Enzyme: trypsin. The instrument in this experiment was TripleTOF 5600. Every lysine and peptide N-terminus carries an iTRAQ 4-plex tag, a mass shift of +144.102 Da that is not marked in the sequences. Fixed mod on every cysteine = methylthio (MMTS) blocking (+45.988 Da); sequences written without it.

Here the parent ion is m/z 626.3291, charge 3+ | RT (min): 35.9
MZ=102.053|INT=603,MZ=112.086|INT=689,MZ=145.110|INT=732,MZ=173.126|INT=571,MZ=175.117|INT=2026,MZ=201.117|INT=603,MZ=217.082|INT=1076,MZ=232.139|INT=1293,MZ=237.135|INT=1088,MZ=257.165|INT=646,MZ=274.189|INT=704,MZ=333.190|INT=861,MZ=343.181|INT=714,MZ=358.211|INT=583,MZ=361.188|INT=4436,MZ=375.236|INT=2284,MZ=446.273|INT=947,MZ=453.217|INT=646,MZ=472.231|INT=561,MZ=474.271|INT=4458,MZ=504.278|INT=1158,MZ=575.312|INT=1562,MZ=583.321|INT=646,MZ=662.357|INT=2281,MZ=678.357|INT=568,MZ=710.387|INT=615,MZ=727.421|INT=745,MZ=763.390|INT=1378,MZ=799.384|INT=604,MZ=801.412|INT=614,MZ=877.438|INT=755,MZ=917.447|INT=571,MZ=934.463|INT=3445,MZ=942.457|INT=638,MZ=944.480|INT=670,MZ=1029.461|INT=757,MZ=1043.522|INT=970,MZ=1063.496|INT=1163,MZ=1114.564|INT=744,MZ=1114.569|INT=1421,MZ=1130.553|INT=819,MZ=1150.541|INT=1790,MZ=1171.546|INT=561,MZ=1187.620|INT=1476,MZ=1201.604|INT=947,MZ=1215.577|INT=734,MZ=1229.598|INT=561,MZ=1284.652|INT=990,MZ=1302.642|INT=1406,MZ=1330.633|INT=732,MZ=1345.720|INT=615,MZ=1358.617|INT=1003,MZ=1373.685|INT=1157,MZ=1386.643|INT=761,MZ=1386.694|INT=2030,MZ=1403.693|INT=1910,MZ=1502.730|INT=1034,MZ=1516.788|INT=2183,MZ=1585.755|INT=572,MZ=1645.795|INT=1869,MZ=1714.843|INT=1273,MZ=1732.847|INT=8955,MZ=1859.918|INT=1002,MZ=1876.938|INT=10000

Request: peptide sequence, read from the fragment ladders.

Converting the precursor at m/z 626.3291 (3+) to neutral mass gives 1875.965 Da.

y series, C-terminal end first, starting from the mass of water plus a proton (19.018):
y1 175.117: +156.099 = R
y2 274.189: +99.072 = V
y3 375.236: +101.047 = T
y4 504.278: +129.042 = E
y5 575.312: +71.034 = A
y6 662.357: +87.045 = S
y7 763.390: +101.033 = T
y8 877.438: +114.048 = N
y9 934.463: +57.025 = G
y10 1063.496: +129.033 = E
y11 1150.541: +87.045 = S
y13 1403.693: +253.152 = possibly P + R (order not shown)
y14 1516.788: +113.095 = L/I
Last y ion to MH+: 360.18 = possibly D + T, or E + S, after taking off the terminal +144.10 (order not shown)

Reading the b ions from the N-terminus, with a proton (1.007) as the start:
b1 232.139: +231.132 = S with the terminal +144.10
b2 361.188: +129.049 = E
b3 474.271: +113.083 = L/I
b5 727.421: +253.150 = possibly P + R (order not shown)
b? 1114.564: +387.143 = a stretch that the mass alone does not identify
b? 1302.642: +188.078 = possibly G + M, or S + T (order not shown)
b? 1373.685: +71.043 = A
b? 1502.730: +129.045 = E
Interval from the last b ion to the full peptide (MH+ less H2O): 356.23 = a stretch that the mass alone does not identify

These steps get as far as SEL<253.150>SEGNTSAETVR, leaving the gaps open. Each L may be isoleucine.

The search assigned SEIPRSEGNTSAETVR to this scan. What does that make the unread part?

PR accounts for the 253.150 gap (calc. 253.154).
Peptide mass: 1875.941 Da (calculated).

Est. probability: 99%
Fragment annotation: 175.117 -> y1; 274.189 -> y2; 375.236 -> y3; 504.278 -> y4; 575.312 -> y5; 662.357 -> y6; 763.390 -> y7; 877.438 -> y8; 934.463 -> y9; 1063.496 -> y10; 1150.541 -> y11; 1403.693 -> y13; 1516.788 -> y14; 1645.795 -> y15; 232.139 -> b1; 361.188 -> b2; 474.271 -> b3; 727.421 -> b5; 1114.564 -> b9; 1302.642 -> b11; 1373.685 -> b12; 1502.730 -> b13; 257.165 -> y2-NH3; 358.211 -> y3-NH3; 917.447 -> y9-NH3; 1386.643 -> y13-NH3; 710.387 -> b5-NH3; 1284.652 -> b11-H2O; 1585.755 -> b14-H2O; 333.190 -> a2; 446.273 -> a3; 217.082 -> int. SE; 112.086 -> immonium R-NH3; 145.110 -> intact tag